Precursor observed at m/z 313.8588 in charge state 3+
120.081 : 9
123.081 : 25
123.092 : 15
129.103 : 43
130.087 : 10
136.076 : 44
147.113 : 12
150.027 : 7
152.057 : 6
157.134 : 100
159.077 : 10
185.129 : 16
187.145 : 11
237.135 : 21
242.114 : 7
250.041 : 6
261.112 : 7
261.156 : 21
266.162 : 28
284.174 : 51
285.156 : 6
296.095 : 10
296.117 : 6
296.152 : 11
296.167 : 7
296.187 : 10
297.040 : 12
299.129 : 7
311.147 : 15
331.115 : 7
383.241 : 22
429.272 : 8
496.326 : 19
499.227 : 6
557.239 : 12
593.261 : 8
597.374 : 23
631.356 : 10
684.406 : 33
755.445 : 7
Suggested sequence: AIASTLVHK
Certainty: 99%
Could also be: none
Modified residues: none; Theoretical neutral mass: 938.5549 Da; Explained intensity: 57%; Backbone bonds with an ion: 7 of 8; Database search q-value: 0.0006; Source protein: Poly(A) polymerase alpha (PAPOLA, P51003); Taxon: Homo sapiens; Observed mass: 938.555 Da
Peak labels:
120.081 : 9 = ?
123.081 : 25 = ?
123.092 : 15 = ?
129.103 : 43 = y1-H2O
130.087 : 10 = y1-NH3
136.076 : 44 = ?
147.113 : 12 = y1
150.027 : 7 = ?
152.057 : 6 = ?
157.134 : 100 = a2
159.077 : 10 = internal AS
185.129 : 16 = b2
187.145 : 11 = ?
237.135 : 21 = internal VH
242.114 : 7 = ?
250.041 : 6 = ?
261.112 : 7 = ?
261.156 : 21 = ?
266.162 : 28 = y2-H2O
284.174 : 51 = y2
285.156 : 6 = ?
296.095 : 10 = ?
296.117 : 6 = ?
296.152 : 11 = ?
296.167 : 7 = ?
296.187 : 10 = ?
297.040 : 12 = ?
299.129 : 7 = ?
311.147 : 15 = ?
331.115 : 7 = ?
383.241 : 22 = y3
429.272 : 8 = ?
496.326 : 19 = y4
499.227 : 6 = ?
557.239 : 12 = ?
593.261 : 8 = ?
597.374 : 23 = y5
631.356 : 10 = ?
684.406 : 33 = y6
755.445 : 7 = y7

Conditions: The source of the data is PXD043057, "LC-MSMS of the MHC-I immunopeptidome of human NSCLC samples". The sample derives from Homo sapiens. Sample details: material: lung tumor tissue; clinical group: non-small cell lung carcinoma; extract: MHC class I immunoprecipitation (W6/32), eluted peptides. Take into account that no protease digestion was applied to these peptides. For these measurements the instrument was orbitrap.